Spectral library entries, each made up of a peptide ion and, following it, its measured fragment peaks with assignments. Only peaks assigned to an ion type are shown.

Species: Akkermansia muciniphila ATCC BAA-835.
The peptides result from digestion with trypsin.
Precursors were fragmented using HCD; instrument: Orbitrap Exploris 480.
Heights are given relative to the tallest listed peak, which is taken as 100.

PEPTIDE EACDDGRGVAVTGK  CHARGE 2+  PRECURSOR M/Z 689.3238
MZ=129.102|INT=24.6 y1-H2O,
MZ=130.086|INT=10.1 y1-NH3,
MZ=147.113|INT=24.6 y1,
MZ=173.092|INT=13.8 a2,
MZ=183.077|INT=6.1 b2-H2O,
MZ=186.124|INT=10.3 y2-H2O,
MZ=201.087|INT=7.9 b2,
MZ=204.134|INT=53.4 y2,
MZ=286.084|INT=3.5 b3-H2O,
MZ=287.170|INT=5.9 y3-H2O,
MZ=305.182|INT=71.0 y3,
MZ=401.111|INT=3.7 b4-H2O,
MZ=404.250|INT=12.4 y4,
MZ=422.753|INT=25.5 y9^2+,
MZ=475.285|INT=11.1 y5,
MZ=478.701|INT=3.6 b10-H2O^2+,
MZ=480.268|INT=23.3 y10^2+,
MZ=487.706|INT=6.3 b10^2+,
MZ=534.148|INT=2.7 b5,
MZ=537.784|INT=3.2 y11^2+,
MZ=578.753|INT=4.6 b12-H2O^2+,
MZ=589.286|INT=13.6 y12^2+,
MZ=624.803|INT=20.4 y13^2+,
MZ=631.374|INT=4.0 y7,
MZ=680.319|INT=100.0 precursor-H2O^2+,
MZ=747.268|INT=5.0 b7,
MZ=844.505|INT=12.7 y9,
MZ=875.369|INT=5.9 a9,
MZ=885.354|INT=9.5 b9-H2O,
MZ=903.364|INT=14.0 b9,
MZ=956.389|INT=13.6 b10-H2O,
MZ=959.523|INT=6.1 y10,
MZ=974.401|INT=36.4 b10,
MZ=1045.473|INT=25.4 a11,
MZ=1055.455|INT=12.2 b11-H2O,
MZ=1073.467|INT=58.8 b11,
MZ=1146.520|INT=9.2 a12,
MZ=1156.514|INT=12.5 b12-H2O,
MZ=1157.498|INT=4.1 b12-NH3,
MZ=1174.513|INT=29.1 b12,
MZ=1177.561|INT=17.3 y12,
MZ=1213.521|INT=5.9 b13-H2O,
MZ=1231.536|INT=20.1 b13
How sure: near certain, 99%